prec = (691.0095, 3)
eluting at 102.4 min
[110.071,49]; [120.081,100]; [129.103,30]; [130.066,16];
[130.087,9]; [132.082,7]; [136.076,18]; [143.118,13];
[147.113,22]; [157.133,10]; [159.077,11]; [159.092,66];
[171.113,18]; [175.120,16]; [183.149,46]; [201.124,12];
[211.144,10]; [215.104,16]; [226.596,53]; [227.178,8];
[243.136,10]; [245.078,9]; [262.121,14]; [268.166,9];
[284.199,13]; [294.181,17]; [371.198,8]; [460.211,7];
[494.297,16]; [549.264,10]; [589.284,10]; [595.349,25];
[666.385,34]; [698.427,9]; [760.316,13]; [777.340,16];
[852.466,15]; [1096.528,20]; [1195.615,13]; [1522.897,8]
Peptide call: FNSDLEAVVDEWATSLFK
Confidence in the match: high, 99%
Mods: none
Monoisotopic mass: 2069.9946 Da
Matched intensity: 61%
Bonds covered: 10 of 17
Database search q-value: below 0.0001
Residues whose order the peaks leave open: F1-N2, S3-A7, D10-E11, S15-L16
Peaks accounted for:
mz,ion
120.081,imm. F
129.103,y1-H2O
130.087,y1-NH3
143.118,internal AV-CO
147.113,y1
159.092,imm. W
171.113,internal AV
201.124,internal SL
215.104,internal VD
243.136,internal LE
245.078,internal DE
262.121,b2
294.181,y2
494.297,y4
595.349,y5
666.385,y6
760.316,b7-NH3
777.340,b7
852.466,y7
1096.528,y9
1195.615,y10

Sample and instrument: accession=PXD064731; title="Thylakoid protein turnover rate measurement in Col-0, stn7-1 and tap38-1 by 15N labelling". The sample was obtained from Arabidopsis thaliana. Experimental condition: strain: Col-0; genotype: wild type; treatment: 15N metabolic labelling. Enzyme: trypsin. Instrument = Orbitrap Exploris 240; fragmentation = HCD.